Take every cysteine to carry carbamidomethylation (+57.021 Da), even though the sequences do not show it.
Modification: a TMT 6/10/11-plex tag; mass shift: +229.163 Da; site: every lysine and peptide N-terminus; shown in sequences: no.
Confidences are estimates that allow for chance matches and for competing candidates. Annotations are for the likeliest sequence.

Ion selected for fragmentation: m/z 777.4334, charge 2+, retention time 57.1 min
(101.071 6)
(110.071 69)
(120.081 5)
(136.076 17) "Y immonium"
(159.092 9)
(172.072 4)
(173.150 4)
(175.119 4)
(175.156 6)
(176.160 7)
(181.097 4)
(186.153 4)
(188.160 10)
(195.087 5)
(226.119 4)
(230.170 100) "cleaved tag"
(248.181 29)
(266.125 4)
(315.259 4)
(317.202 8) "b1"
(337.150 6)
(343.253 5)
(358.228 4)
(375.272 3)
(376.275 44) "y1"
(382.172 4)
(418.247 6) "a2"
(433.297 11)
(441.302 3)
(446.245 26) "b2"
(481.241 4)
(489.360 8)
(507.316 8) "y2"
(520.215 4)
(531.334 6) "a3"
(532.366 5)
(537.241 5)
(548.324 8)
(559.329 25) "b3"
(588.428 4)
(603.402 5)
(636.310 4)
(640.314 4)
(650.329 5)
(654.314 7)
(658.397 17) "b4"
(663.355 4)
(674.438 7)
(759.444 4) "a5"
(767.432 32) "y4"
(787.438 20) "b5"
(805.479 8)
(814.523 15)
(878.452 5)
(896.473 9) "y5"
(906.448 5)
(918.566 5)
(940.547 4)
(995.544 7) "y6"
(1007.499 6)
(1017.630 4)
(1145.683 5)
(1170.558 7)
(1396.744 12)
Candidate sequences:
1. SELVEPYMK 99%
Modifications: only the fixed ones; Formula: C65[13C]8H118N12[15N]2O20S; Precursor mass error: -3.5 ppm; Bonds covered: 7 of 8; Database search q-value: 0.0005; Protein: Tetraspanin-5 (LOC100693203, A0A669BWP4); Species: Oreochromis niloticus; Neutral mass: 1552.852 Da; Specificity: one end was not made by the enzyme; Order not shown by the fragments: P6-Y7

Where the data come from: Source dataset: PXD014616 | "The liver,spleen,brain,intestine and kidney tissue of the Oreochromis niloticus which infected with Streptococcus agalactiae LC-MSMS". Sample species: Oreochromis niloticus niloticus. Conditions of this sample: fraction: 10. Peptides were produced with trypsin as the protease. Peptides were fragmented with HCD and the spectra were recorded on Q Exactive.